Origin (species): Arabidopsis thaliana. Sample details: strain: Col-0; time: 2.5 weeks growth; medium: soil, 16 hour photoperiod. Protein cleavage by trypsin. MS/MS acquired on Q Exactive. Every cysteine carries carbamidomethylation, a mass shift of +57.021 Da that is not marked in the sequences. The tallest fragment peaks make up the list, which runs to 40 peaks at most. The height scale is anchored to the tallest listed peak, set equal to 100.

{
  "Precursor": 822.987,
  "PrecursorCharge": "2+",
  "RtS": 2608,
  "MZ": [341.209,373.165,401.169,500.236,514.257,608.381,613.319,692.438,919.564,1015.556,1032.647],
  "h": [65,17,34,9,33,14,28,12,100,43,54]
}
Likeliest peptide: DDGILVIPTLPAVPPK
Estimated confidence: 0.90
Mods: none
Monoisotopic mass: 1643.9498 Da
Share of listed intensity explained: 64%
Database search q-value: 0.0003
Residues the ladder does not order: D1-I4, P8-L10, P11-K16
Peak identities:
401.169,b4
514.257,b5
608.381,y6
613.319,b6
919.564,y9
1032.647,y10